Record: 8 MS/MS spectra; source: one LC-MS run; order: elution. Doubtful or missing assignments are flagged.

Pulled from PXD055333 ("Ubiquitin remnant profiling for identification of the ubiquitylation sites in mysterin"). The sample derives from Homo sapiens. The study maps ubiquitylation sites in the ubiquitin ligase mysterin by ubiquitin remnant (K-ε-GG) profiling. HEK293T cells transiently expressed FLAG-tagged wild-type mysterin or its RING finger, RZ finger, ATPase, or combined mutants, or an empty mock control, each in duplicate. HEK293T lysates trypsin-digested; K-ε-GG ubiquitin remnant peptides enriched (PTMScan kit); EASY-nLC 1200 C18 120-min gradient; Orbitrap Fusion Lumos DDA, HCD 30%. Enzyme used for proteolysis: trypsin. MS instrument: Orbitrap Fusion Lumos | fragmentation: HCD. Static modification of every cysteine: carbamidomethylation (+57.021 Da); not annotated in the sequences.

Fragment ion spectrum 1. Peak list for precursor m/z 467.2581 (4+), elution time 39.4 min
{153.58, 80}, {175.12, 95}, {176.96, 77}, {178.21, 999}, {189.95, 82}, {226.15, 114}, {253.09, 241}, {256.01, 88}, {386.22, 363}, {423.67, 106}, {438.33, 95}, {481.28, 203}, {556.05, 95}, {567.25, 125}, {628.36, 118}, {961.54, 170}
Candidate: DHSVQLPKPVHK[+114.0429]PNR (0.90)
Peak assignments: 175.12 y1; 386.22 y3; 628.36 y4; 961.54 y7; 481.28 y7^2+; 253.09 b2; 567.25 b5; 226.15 int(PK)

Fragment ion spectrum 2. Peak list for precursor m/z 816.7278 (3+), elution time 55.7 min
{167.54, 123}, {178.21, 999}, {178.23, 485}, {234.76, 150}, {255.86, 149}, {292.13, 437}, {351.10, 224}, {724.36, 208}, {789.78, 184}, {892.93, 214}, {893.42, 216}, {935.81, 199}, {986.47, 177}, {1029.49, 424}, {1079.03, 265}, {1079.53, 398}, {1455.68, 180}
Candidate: YQVSWSLDHK[+114.0429]SAHAGTYEVR (0.60) / other (0.40)
Peak assignments: 724.36 y6; 892.93 y15^2+; 1029.49 y17^2+; 1079.03 y18^2+; 292.13 b2; 986.47 y9-NH3; 1079.53 y18^2+ iso1

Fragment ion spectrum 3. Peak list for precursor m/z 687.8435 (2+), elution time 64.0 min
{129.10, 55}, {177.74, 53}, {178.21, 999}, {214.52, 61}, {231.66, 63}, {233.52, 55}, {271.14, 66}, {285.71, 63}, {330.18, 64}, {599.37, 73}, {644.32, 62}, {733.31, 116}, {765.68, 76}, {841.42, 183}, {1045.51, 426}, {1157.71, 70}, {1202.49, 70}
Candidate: SK[+114.0429]GFGFVSFER (0.90)
Peak assignments: 841.42 y7; 1045.51 y9; 644.32 y10^2+; 330.18 b2

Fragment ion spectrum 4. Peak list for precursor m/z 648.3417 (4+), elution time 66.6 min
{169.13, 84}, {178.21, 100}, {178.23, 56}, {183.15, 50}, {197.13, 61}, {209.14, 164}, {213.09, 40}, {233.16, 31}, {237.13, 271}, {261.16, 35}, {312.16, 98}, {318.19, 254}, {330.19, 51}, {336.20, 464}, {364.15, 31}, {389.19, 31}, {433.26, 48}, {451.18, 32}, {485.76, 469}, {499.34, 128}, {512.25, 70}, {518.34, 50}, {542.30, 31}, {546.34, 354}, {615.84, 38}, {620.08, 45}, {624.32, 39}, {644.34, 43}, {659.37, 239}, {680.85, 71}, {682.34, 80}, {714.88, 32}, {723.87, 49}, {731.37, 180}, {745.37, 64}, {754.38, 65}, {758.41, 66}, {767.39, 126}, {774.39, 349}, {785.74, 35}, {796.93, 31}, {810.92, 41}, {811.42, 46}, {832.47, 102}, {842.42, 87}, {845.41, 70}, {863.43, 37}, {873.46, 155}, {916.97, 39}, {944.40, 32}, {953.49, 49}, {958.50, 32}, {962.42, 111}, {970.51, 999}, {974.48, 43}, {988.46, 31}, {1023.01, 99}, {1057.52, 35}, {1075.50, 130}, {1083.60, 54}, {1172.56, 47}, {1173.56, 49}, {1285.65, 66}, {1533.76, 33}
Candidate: K[+114.0429]HVVPLPDGKSTDFLPVDCPVR (0.45) / KHVVPLPDGK[+114.0429]STDFLPVDCPVR (0.10) / other (0.45)
These differ only in where the modification sits.
Peak assignments, assuming the first: 745.37 y6; 842.42 y7; 1533.76 y13; 767.39 y13^2+; 958.50 y17^2+

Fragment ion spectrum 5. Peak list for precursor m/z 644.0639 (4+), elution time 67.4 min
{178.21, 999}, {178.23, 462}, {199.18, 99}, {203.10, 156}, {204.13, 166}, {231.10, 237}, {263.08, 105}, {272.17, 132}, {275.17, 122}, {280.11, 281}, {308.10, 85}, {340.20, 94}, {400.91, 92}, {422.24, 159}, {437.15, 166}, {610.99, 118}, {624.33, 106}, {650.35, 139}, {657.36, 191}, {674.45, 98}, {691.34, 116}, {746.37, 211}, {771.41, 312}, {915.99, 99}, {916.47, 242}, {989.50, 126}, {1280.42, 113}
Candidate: TEYMAFPK[+114.0429]PFESSSSIGAEKPR (0.80) / TEYMAFPKPFESSSSIGAEK[+114.0429]PR (0.10)
These differ only in where the modification sits.
Peak assignments, assuming the first: 272.17 y2; 657.36 y6; 746.37 y14^2+; 610.99 y16^3+; 989.50 y17^2+; 231.10 b2; 203.10 a2

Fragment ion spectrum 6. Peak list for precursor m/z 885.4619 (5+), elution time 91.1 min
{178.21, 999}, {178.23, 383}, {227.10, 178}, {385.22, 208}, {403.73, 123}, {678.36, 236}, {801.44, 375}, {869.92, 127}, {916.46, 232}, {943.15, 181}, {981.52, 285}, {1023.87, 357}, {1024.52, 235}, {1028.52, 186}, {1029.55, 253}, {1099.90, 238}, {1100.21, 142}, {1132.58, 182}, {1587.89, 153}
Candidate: RLDPNKYPVPENWLHK[+114.0429]EAHQLFLEPEVLDPESVELK (0.30) / RLDPNK[+114.0429]YPVPENWLHKEAHQLFLEPEVLDPESVELK (0.30) / other (0.40)
These differ only in where the modification sits.
Peak assignments, assuming the first: 801.44 y7; 916.46 y8; 1029.55 y9; 385.22 b3; 943.15 b22^3+; 1023.87 b24^3+

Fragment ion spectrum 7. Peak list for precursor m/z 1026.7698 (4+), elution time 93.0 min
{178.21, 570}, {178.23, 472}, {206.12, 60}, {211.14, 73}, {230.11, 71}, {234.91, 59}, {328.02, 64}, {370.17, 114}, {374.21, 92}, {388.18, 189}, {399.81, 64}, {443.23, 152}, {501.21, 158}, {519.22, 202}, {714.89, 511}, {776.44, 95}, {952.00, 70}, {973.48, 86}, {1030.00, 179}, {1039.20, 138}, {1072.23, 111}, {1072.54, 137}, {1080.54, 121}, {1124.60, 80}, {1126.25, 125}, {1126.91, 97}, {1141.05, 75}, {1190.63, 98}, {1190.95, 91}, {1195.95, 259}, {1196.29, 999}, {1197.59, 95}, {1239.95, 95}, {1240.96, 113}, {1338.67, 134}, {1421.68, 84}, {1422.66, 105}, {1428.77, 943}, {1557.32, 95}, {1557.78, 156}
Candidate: TGTQMPIYVTGITNHQNPFSFGNAVPGLTFHWSVTKR (0.60) / other (0.40)
Peak assignments: 776.44 y6; 1428.77 y12; 714.89 y12^2+; 1124.60 y20^2+; 1195.95 y32^3+; 388.18 b4; 519.22 b5; 370.17 b4-H2O; 501.21 b5-H2O; 973.48 b9-H2O; 374.21 int(PIY); 1196.29 y32^3+ iso1

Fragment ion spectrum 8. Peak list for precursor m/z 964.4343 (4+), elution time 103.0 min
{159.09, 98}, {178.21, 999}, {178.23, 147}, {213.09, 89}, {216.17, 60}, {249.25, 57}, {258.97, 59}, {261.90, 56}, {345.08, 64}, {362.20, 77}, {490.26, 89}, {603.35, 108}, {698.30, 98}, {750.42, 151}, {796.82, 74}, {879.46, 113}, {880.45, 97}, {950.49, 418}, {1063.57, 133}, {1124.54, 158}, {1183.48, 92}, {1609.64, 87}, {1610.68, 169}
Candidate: WK[+114.0429]GFSDEDNTWEPEENLDCPDLIAEFLQSQK (0.90)
Peak assignments: 362.20 y3; 490.26 y4; 603.35 y5; 750.42 y6; 879.46 y7; 950.49 y8; 1063.57 y9; 1609.64 b12; 880.45 y15-NH3^2+; 796.82 b12-NH3^2+; 213.09 int(PD); 698.30 int(PEENLD); 159.09 immonium W